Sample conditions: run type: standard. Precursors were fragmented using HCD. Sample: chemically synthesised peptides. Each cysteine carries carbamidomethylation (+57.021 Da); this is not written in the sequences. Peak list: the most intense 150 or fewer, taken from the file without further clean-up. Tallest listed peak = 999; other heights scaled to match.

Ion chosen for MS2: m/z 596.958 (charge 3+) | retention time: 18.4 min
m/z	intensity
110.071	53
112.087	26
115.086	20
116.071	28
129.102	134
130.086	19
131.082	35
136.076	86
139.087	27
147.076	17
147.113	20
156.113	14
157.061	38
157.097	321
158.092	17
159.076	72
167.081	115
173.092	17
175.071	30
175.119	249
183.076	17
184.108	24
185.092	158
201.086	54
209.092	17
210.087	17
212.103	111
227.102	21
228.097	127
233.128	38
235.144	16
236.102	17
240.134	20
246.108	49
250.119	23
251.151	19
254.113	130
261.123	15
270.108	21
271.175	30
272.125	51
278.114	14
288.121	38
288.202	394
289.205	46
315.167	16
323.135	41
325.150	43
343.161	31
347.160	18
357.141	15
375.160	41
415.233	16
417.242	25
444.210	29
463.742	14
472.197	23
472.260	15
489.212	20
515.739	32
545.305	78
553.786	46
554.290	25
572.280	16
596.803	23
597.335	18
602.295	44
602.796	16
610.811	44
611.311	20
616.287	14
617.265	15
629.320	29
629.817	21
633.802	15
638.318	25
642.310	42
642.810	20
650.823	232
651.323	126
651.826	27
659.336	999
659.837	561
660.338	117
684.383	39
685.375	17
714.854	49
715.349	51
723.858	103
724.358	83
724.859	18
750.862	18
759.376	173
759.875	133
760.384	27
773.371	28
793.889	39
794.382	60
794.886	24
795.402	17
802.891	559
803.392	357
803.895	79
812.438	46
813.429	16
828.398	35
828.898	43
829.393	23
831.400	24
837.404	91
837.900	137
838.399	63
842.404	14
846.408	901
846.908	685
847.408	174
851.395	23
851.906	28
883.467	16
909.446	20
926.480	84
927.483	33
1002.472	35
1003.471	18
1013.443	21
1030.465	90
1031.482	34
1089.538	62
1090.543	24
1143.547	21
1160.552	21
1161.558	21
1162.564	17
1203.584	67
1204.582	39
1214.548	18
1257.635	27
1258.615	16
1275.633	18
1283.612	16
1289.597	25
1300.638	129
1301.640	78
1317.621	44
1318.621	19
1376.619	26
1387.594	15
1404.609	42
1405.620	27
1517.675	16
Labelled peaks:
  175.119 y1+
  288.202 y2+
  417.242 y3+
  545.305 y4+
  415.233 y6++
  472.260 y7++
  553.786 y8++
  610.811 y9++
  659.336 y10++
  723.858 y11++
  759.376 y12++
  802.891 y13++
  846.408 y14++
  185.092 b2+
  272.125 b3+
  343.161 b4+
  158.092 y1-NH3+
  271.175 y2-NH3+
  684.383 y5-NH3+
  812.438 y6-NH3+
  926.480 y7-NH3+
  463.742 y7-NH3++
  1089.538 y8-NH3+
  1203.584 y9-NH3+
  602.295 y9-NH3++
  1300.638 y10-NH3+
  650.823 y10-NH3++
  714.854 y11-H2O++
  715.349 y11-NH3++
  750.862 y12-NH3++
  793.889 y13-H2O++
  794.382 y13-NH3++
  837.404 y14-H2O++
  837.900 y14-NH3++
  167.081 b2-H2O+
  254.113 b3-H2O+
  325.150 b4-H2O+
  157.097 a2+
  315.167 a4+
  131.082 SA-CO internal
  147.076 SS-CO internal
  157.061 SS-H2O internal
  159.076 SA internal
  173.092 AE-CO internal
  175.071 SS internal
  183.076 AE-H2O internal
  184.108 PN-CO internal
  201.086 AE internal
  209.092 EP-H2O internal
  212.103 PN internal
  227.102 EP internal
  228.097 SSA-H2O internal
  246.108 SSA internal
  250.119 NY-CO internal
  270.108 SAE-H2O internal
  278.114 NY internal
  288.121 SAE internal
  489.212 PNYN internal
  617.265 PNYNQ internal
  773.371 PNYNQR internal
  112.087 imm. R-NH3
  136.076 imm. Y
  289.205 y2+ isotope
  554.290 y8++ isotope
  602.796 y9-NH3++ isotope
  611.311 y9++ isotope
  651.323 y10-NH3++ isotope
  651.826 y10-NH3++ 2nd isotope
  659.837 y10++ isotope
  660.338 y10++ 2nd isotope
  724.358 y11++ isotope
  724.859 y11++ 2nd isotope
  759.875 y12++ isotope
  760.384 y12++ 2nd isotope
  794.886 y13-NH3++ isotope
  803.392 y13++ isotope
  803.895 y13++ 2nd isotope
  838.399 y14-NH3++ isotope
  846.908 y14++ isotope
  847.408 y14++ 2nd isotope
  927.483 y7-NH3+ isotope
  1090.543 y8-NH3+ isotope
  1204.582 y9-NH3+ isotope
  1301.640 y10-NH3+ isotope
Candidates, best first:
* PSSAEPNYNQRQELR (firm, 99%)
Modified residues: none | Explained intensity: 84% | Backbone bonds with an ion: 13 of 14